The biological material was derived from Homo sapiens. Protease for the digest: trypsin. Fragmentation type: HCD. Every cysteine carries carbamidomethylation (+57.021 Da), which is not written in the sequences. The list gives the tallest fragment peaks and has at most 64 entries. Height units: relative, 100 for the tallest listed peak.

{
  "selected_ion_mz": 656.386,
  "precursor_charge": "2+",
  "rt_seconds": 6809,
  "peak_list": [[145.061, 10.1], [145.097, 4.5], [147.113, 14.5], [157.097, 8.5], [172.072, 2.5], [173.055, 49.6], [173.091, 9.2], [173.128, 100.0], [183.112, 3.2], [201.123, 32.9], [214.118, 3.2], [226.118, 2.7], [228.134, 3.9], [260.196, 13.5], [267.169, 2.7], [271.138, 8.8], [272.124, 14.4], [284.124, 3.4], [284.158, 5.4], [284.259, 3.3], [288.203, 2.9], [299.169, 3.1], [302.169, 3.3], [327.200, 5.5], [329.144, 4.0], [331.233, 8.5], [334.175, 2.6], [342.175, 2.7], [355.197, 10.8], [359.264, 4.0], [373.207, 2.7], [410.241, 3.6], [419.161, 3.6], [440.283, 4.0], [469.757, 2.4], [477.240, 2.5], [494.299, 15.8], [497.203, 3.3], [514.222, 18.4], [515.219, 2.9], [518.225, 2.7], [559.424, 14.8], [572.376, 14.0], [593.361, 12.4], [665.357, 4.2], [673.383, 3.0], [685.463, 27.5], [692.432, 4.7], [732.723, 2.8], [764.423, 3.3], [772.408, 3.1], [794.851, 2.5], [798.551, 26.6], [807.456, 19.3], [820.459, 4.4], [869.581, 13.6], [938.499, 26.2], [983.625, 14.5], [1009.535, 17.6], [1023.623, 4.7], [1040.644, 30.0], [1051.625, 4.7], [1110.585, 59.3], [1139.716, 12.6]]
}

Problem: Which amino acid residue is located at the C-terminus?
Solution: Lysine (K).

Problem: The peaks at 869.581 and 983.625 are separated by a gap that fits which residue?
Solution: Subtraction gives 114.044, which matches the residue mass of asparagine (N) (114.043).

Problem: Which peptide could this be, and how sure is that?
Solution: (+43.01)-EVGNALLNVVLK [confident]

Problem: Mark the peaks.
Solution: 173.055 -> b1 | 1040.644 -> y10 | 685.463 -> y6 | 798.551 -> y7 | 514.222 -> b5 | 983.625 -> y9 | 147.113 -> y1 | 272.124 -> b2 | 572.376 -> y5 | 869.581 -> y8 | 260.196 -> y2 | 1139.716 -> y11 | 145.061 -> a1 | 271.138 -> VGN internal | 327.200 -> LNV internal | 1023.623 -> y10-NH3 | 329.144 -> b3 | 440.283 -> LLNV internal | 359.264 -> y3 | 497.203 -> b5-NH3 | 299.169 -> NAL internal | 342.175 -> VGNA internal

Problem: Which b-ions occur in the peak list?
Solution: b1, b2, b3 and b5.

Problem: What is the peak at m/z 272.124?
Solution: Ion: b2. m/z: 272.124. Corresponds to the first 2 residues (EV), charge 1+.